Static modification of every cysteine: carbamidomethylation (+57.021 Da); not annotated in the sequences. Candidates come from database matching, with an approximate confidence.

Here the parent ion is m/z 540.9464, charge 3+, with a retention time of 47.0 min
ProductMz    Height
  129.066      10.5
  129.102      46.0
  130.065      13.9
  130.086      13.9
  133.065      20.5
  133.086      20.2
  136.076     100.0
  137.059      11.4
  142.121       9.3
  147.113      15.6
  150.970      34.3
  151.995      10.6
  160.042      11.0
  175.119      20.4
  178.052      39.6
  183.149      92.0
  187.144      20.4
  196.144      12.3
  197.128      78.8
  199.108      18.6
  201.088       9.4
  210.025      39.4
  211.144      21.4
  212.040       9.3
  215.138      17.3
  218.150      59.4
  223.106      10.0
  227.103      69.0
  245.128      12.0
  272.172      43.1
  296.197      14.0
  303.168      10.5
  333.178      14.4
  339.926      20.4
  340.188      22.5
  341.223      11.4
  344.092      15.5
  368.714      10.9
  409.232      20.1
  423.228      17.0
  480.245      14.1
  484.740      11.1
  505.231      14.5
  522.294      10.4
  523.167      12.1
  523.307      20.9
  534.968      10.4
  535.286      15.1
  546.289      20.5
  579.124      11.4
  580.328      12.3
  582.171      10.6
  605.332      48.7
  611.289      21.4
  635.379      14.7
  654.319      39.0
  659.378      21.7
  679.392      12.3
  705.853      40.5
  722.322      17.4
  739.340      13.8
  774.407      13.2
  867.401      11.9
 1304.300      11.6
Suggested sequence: ITVPELTQQMFDAK (99%)
Monoisotopic mass: 1619.8229 Da
Error: -3.4 ppm
Intensity explained: 30%
Cleavages seen: 9 of 13
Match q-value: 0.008
Taxon: Dictyostelium discoideum
Precursor neutral mass: 1619.817 Da
What each peak is:
y_1: 147.113
y_2: 218.150
y_3: 333.178
y_4: 480.245
y_5: 611.289
y_6: 739.340
y_7: 867.401
y_11²⁺: 654.319
b_2: 215.138
y_1-H2O: 129.102
y_1-NH3: 130.086
y_6-NH3: 722.322
b_2-H2O: 197.128
b_3-H2O: 296.197
b_5-H2O: 522.294
b_6-H2O: 635.379
a_2: 187.144
int. PEL: 340.188

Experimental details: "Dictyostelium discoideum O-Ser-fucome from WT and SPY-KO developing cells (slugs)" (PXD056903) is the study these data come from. The specimen is from Dictyostelium discoideum. The sample: strain: AX3; genotype: wild type; treatment: immunoprecipitation with anti-O-Ser-fucose antibody; extract: anti-FOS immunoprecipitate. Enzyme: trypsin. Instrument: Q Exactive Plus; fragmentation: HCD.